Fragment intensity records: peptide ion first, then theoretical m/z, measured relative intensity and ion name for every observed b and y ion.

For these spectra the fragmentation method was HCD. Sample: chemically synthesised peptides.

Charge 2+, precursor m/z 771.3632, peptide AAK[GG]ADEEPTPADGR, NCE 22
232.140=26 <y2>
347.167=8 <y3>
385.219=52 <b3>
456.257=26 <b4>
515.257=55 <y5>
571.283=15 <b5>
616.305=3 <y6>
700.326=91 <b6>
713.358=100 <y7>
735.845=8 <y13^2>
829.369=61 <b7>
842.400=27 <y8>
971.443=22 <y9>
1027.469=40 <b9>
1086.470=38 <y10>
1157.507=66 <y11>
1195.559=7 <b11>
1310.586=20 <b12>
1367.607=4 <b13>

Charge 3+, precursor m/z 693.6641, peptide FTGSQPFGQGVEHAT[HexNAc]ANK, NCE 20
249.123=25 <b2>
306.145=2 <b3>
393.177=5 <b4>
521.235=21 <b5>
565.278=2 <y9^2>
657.818=4 <y11^2>
731.352=1 <y12^2>
779.878=100 <y13^2>
843.908=9 <y14^2>
844.416=9 <y6>
887.424=6 <y15^2>
915.935=57 <y16^2>
966.458=6 <y17^2>
966.940=7 <b17^2>

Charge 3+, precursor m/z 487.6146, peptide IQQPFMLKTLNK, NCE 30
147.113=18 <y1>
242.150=48 <b2>
261.156=20 <y2>
358.737=2 <y6^2>
370.208=9 <b3>
374.240=8 <y3>
424.257=9 <y7^2>
475.287=24 <y4>
497.791=14 <y8^2>
546.318=100 <y9^2>
603.382=26 <y5>
610.347=6 <y10^2>
614.330=3 <b5>
674.376=9 <y11^2>
716.466=24 <y6>
745.370=3 <b6>
847.507=27 <y7>
994.575=17 <y8>
1091.628=36 <y9>

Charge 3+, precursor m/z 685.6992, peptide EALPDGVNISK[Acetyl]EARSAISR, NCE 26
201.087=22 <b2>
314.171=5 <b3>
573.815=6 <y10^2>
630.357=4 <y11^2>
687.378=14 <y12^2>
736.913=3 <y13^2>
765.423=20 <y14^2>
822.937=12 <y15^2>
871.463=100 <y16^2>
928.005=8 <y17^2>

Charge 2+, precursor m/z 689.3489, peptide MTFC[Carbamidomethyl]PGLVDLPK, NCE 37
147.113=15 <y1>
233.095=42 <b2>
244.166=77 <y2>
357.250=27 <y3>
380.164=5 <b3>
419.755=14 <y8^2>
472.277=25 <y4>
499.771=6 <y9^2>
540.195=2 <b4>
571.345=16 <y5>
684.429=9 <y6>
741.451=18 <y7>
838.503=100 <y8>
998.534=15 <y9>
1145.602=8 <y10>
1246.650=2 <y11>

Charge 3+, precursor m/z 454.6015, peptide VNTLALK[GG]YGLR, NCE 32
175.119=13 <y1>
214.119=19 <b2>
254.648=1 <y4^2>
288.203=5 <y2>
315.166=9 <b3>
345.224=45 <y3>
375.716=9 <y5^2>
428.250=2 <b4>
432.259=11 <y6^2>
467.777=6 <y7^2>
499.287=3 <b5>
508.288=100 <y4>
509.290=23 <b8^2>
524.319=3 <y8^2>
574.843=4 <y9^2>
612.372=2 <b6>
750.426=31 <y5>
863.510=22 <y6>
934.547=39 <y7>
1047.631=8 <y8>

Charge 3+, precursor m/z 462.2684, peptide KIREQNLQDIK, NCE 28
147.113=42 <y1>
242.186=8 <b2>
260.197=100 <y2>
264.169=2 <b4^2>
308.687=1 <y5^2>
328.198=1 <b5^2>
375.224=5 <y3>
385.219=6 <b6^2>
398.287=1 <b3>
441.761=16 <b7^2>
503.282=8 <y4>
505.791=7 <b8^2>
563.304=79 <b9^2>
572.309=11 <y9^2>
616.366=4 <y5>
619.846=3 <b10^2>
628.852=30 <y10^2>
655.389=2 <b5>
730.409=2 <y6>
769.432=3 <b6>
882.516=2 <b7>
1125.601=2 <b9>

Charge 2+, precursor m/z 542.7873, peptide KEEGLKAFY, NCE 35
182.081=100 <y1>
258.145=22 <b2>
329.150=91 <y2>
378.716=25 <b7^2>
387.187=12 <b3>
452.250=41 <b8^2>
528.282=22 <y4>
557.293=34 <b5>
685.388=22 <b6>
698.387=9 <y6>
756.425=22 <b7>
827.430=16 <y7>
903.493=9 <b8>
956.472=16 <y8>

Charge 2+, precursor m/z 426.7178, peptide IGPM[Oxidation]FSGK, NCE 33
147.113=22 <y1>
171.113=24 <b2>
204.134=17 <y2>
268.166=1 <b3>
291.166=39 <y3>
341.665=100 <y6^2>
370.176=36 <y7^2>
415.201=4 <b4>
438.235=59 <y4>
585.270=45 <y5>
649.301=4 <b6>
682.323=35 <y6>
739.344=99 <y7>

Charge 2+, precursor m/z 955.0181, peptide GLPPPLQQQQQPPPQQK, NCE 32
268.166=2 <b3>
275.171=3 <y2>
365.218=1 <b4>
500.283=5 <y4>
597.336=12 <y5>
694.388=38 <y6>
772.913=5 <y13^2>
821.439=24 <y14^2>
869.965=100 <y15^2>
1206.623=2 <y10>
1215.648=2 <b11>
1544.818=3 <y13>
1641.871=2 <y14>

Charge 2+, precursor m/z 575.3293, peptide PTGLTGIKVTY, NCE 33
182.081=66 <y1>
199.108=70 <b2>
256.129=66 <b3>
283.129=100 <y2>
369.213=36 <b4>
382.197=5 <y3>
434.269=13 <b9^2>
470.261=17 <b5>
484.792=14 <b10^2>
510.292=62 <y4>
527.282=28 <b6>
623.376=12 <y5>
640.366=55 <b7>
680.398=29 <y6>
768.461=28 <b8>
781.445=60 <y7>
867.530=30 <b9>
894.529=7 <y8>
951.551=61 <y9>
968.578=13 <b10>
1052.599=49 <y10>

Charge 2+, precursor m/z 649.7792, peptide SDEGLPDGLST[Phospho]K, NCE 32
147.113=9 <y1>
203.066=38 <b2>
328.127=2 <y2>
332.109=8 <b3>
389.130=30 <b4>
399.176=5 <y7^2>
415.159=5 <y3>
502.214=7 <b5>
585.264=20 <y5>
797.344=100 <y7>
910.428=3 <y8>
967.450=17 <y9>

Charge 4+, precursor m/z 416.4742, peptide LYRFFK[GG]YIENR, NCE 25
175.119=5 <y1>
266.148=5 <y4^2>
277.155=4 <b2>
289.162=30 <y2>
323.848=4 <b6^3>
347.680=4 <y5^2>
378.203=4 <b7^3>
418.204=100 <y3>
433.256=4 <b3>
468.749=7 <y6^2>
485.269=8 <b6^2>
517.269=29 <y10^3>
531.289=40 <y4>
566.801=11 <b7^2>
580.324=3 <b4>
694.352=36 <y5>
727.393=10 <b5>
775.399=3 <y10^2>
969.531=4 <b6>

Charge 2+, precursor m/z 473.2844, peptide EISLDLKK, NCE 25
147.113=10 <y1>
243.134=18 <b2>
275.208=6 <y2>
308.705=1 <y5^2>
330.166=2 <b3>
352.221=25 <y6^2>
388.292=14 <y3>
408.763=6 <y7^2>
503.319=24 <y4>
558.277=2 <b5>
616.403=13 <y5>
703.435=100 <y6>
799.456=3 <b7>
816.519=2 <y7>